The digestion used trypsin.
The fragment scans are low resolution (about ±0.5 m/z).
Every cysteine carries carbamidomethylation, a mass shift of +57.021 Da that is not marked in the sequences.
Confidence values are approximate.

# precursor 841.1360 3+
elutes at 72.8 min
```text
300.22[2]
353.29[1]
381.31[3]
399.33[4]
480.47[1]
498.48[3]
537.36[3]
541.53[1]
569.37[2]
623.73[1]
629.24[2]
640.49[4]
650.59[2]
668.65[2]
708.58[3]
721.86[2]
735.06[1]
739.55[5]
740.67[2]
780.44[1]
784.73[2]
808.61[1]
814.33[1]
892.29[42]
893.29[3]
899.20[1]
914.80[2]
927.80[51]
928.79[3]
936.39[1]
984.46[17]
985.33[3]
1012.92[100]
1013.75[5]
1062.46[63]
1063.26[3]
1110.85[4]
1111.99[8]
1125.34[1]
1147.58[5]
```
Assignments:
914.80	y8
892.29	y15²⁺
927.80	y16²⁺ +A
984.46	y17²⁺ +I
1012.92	y18²⁺ +G
1062.46	y19²⁺ +V
708.58	y19³⁺
1111.99	y20²⁺ +V
1147.58	y21²⁺ +A
300.22	b3 +EVA
399.33	b4 +V
498.48	b5 +V
668.65	b7 +GI
739.55	b8 +A
381.31	b4-H2O
537.36	b6-H2O
640.49	a7
740.67	b8 M+1
Potential peptides: {"EVAVVGIADPQWGERPFALLVVR": "fairly high, 90%"}
Modifications: none
Elemental formula: C117H185N31O31
Error: +0.4 ppm
Residues whose order the peaks leave open: E1-V2, D9-R15, P16-R23